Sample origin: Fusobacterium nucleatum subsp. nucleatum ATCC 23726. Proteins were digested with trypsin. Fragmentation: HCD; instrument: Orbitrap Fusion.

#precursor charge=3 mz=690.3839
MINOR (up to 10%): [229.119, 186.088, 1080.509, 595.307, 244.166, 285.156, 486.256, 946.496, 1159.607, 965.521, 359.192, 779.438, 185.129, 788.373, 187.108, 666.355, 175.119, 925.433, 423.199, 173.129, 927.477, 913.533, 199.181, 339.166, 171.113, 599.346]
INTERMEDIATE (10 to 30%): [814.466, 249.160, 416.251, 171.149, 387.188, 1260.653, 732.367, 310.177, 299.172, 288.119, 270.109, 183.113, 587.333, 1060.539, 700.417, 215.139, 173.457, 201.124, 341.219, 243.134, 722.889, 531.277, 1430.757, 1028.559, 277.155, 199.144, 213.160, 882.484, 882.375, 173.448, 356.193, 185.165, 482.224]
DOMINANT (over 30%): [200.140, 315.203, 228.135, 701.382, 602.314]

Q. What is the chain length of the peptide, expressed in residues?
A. Its length is 19 residues.

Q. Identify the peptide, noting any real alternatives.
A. NILANLGITVNTLHIGDYK
Match probability: 0.99

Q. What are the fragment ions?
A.
200.14 → a2
228.14 → b2
285.16 → internal NLG
299.17 → internal LAN
310.18 → y2
341.22 → b3
356.19 → internal ANLG
423.20 → internal HIGD
482.22 → y4
595.31 → y5
732.37 → y6
814.47 → b16-NH3++
946.50 → y8
1060.54 → y9
1159.61 → y10
1260.65 → y11
1430.76 → y13
Probably mixed in: ASEVVLEAGALDVLVADTPAK (3+), giving b3 288.12, y3 315.20, b4 387.19, y4 416.25, b5 486.26, y5 531.28, y6 602.31, y7 701.38, y9 913.53, b10 927.48, y10 1028.56